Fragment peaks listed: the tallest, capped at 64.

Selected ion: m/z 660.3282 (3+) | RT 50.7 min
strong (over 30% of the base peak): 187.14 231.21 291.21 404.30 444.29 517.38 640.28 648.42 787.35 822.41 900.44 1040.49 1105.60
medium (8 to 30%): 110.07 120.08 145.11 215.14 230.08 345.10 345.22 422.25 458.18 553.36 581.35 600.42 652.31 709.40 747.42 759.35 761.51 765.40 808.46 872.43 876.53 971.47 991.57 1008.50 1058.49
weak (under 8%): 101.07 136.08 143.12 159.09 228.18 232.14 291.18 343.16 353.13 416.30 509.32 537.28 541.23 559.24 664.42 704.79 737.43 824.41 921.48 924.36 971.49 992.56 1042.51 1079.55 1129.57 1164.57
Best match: (+144.10)-ENHDFLASVGLDDMK(+144.10), 0.99
Modifications: an iTRAQ 4-plex tag on the N-terminus and an iTRAQ 4-plex tag on K15 | Elemental formula: C80[13C]6H135N21[15N]2O28S | Theoretical neutral mass: 1977.9710 Da | Bond coverage: 11 of 14
Peak identities: [(110.07, "H immonium"), (120.08, "F immonium"), (145.11, "cleaved tag"), (291.21, "y1+"), (422.25, "y2+"), (537.28, "y3+"), (640.28, "b4+"), (652.31, "y4+"), (759.35, "a5+"), (765.40, "y5+"), (787.35, "b5+"), (822.41, "y6+"), (872.43, "a6+"), (900.44, "b6+"), (921.48, "y7+"), (971.47, "b7+"), (1008.50, "y8+"), (1040.49, "b8-H2O+"), (1058.49, "b8+"), (1079.55, "y9+")]

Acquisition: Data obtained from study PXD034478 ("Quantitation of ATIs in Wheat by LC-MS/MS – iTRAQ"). The study covers Triticum aestivum and Triticum turgidum subsp. durum. Amylase/trypsin inhibitors (ATIs) were silenced in common wheat (Bobwhite, by RNAi) and durum wheat (Svevo, by CRISPR-Cas9 editing), and controls and silenced lines were compared by several LC-MS/MS quantitation approaches. In this iTRAQ dataset each durum or common wheat repetition combined the control cultivar (two channels) and one silenced line (two channels) in a 4-plex, fractionated into 12 high-pH fractions. Experimental condition: material: wholemeal flour (grain); extract: total extractable protein (50% 1-propanol, Tris-HCl, DTT), tryptic peptides; itraq mix: control cultivar (114, 116) and ATI-silenced line (115, 117). Proteins were digested with trypsin. Instrument = Q Exactive HF.